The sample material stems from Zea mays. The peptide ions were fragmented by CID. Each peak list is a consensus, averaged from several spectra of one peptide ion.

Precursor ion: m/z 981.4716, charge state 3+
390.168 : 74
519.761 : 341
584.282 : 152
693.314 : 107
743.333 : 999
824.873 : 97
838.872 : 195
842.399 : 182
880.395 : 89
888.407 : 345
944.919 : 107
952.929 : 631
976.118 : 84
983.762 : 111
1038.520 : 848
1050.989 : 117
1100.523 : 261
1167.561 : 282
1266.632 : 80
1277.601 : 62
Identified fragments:
390.168,b3
519.761,y9^2+
584.282,y10^2+
693.314,b11^2+
743.333,y6
838.872,b14^2+
842.399,y7
888.407,b15^2+
952.929,b16^2+
1038.520,y9
1050.989,b18^2+
1100.523,b19^2+
1167.561,y10
1266.632,y11
Hits:
1) FNQPIFHC[Carbamidomethyl]NNISGFVEPVVPDNQNR, fairly high
PTMs: carbamidomethylation on C8
Elemental formula: C130H192N38O39S
Calculated monoisotopic mass: 2941.3930 Da
Explained intensity: 89%
Residues whose order the peaks leave open: F1-Q3, P4-I11, S12-F14, P17-V18, P20-R25